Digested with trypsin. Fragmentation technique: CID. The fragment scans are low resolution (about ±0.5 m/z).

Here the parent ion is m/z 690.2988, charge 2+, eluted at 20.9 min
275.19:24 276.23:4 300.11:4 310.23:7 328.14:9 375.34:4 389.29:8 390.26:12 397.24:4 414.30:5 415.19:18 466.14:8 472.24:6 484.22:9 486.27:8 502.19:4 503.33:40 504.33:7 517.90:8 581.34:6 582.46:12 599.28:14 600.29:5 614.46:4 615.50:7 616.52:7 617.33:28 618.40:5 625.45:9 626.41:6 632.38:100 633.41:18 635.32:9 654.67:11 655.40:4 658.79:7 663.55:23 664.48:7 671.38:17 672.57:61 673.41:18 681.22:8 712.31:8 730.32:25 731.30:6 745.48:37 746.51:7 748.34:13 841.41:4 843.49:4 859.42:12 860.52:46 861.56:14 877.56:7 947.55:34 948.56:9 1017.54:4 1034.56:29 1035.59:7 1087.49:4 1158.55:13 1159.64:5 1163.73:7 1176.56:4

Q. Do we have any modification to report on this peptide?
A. Nope.

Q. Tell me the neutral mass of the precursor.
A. That works out to 1378.583 Da: (m/z − 1.00728) × 2.

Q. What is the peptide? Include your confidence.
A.
  ESESSDIENNAGK (confident, 99%)

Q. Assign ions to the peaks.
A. [(275.19, "y3"), (389.29, "y4"), (503.33, "y5"), (632.38, "y6"), (745.48, "y7"), (860.52, "y8"), (947.55, "y9"), (1034.56, "y10"), (517.90, "y10^2"), (1163.73, "y11"), (582.46, "y11^2"), (635.32, "b6"), (748.34, "b7"), (877.56, "b8"), (1176.56, "b11"), (486.27, "y5-NH3"), (614.46, "y6-H2O"), (843.49, "y8-NH3"), (1017.54, "y10-NH3"), (328.14, "b3-H2O"), (415.19, "b4-H2O"), (502.19, "b5-H2O"), (617.33, "b6-H2O"), (730.32, "b7-H2O"), (859.42, "b8-H2O"), (1087.49, "b10-H2O"), (1158.55, "b11-H2O"), (504.33, "y5 iso1"), (618.40, "b6-H2O iso1"), (633.41, "y6 iso1"), (731.30, "b7-H2O iso1"), (746.51, "y7 iso1"), (861.56, "y8 iso1"), (948.56, "y9 iso1"), (1035.59, "y10 iso1")]